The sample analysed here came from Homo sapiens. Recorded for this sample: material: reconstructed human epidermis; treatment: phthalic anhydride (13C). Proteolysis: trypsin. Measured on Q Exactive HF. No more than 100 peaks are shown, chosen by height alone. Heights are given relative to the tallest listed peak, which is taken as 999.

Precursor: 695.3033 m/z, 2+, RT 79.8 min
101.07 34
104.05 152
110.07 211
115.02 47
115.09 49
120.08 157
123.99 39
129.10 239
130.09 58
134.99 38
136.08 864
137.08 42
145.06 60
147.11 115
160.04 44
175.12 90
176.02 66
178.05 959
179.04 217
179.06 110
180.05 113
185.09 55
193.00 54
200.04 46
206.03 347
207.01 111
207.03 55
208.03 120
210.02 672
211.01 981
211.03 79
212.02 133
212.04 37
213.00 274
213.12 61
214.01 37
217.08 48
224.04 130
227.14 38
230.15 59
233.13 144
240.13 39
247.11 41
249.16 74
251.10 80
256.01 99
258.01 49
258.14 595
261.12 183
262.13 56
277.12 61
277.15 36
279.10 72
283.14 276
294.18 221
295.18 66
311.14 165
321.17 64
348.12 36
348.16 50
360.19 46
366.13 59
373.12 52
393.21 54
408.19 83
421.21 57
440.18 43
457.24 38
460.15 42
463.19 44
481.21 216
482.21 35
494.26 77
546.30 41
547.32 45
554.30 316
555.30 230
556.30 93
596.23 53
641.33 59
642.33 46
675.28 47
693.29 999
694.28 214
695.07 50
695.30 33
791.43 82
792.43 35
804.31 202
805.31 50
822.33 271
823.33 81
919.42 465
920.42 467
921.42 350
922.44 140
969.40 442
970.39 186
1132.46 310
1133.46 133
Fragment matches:
  147.11 y1 +K
  321.17 y3 +SS
  481.21 y4 +C(cam)
  596.23 y5 +D
  693.29 y6 +P
  822.33 y7 +E
  969.40 y8 +F
  1132.46 y9 +Y
  145.06 b2 +SG
  258.14 b3 +I
  421.21 b4 +Y
  129.10 y1-H2O
  130.09 y1-NH3
  675.28 y6-H2O
  804.31 y7-H2O
  805.31 y7-NH3
  240.13 b3-H2O
  230.15 a3
  393.21 a4
  373.12 int. PDC(cam)
  440.18 int. YFE
  460.15 int. PDC(cam)S
  120.08 imm. F
  136.08 imm. Y
  137.08 imm. Y M+1
  694.28 y6 M+1
  823.33 y7 M+1
  970.39 y8 M+1
  1133.46 y9 M+1
Possible peptides:
1. SGIYFEPDC(cam)SSK: very high
Elemental formula: C60H88N14O22S
Monoisotopic mass: 1388.5918 Da
Cleavages seen: 9 of 11
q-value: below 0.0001
Species: Homo sapiens
Measured neutral mass: 1388.592 Da
Order not shown by the fragments: S1-G2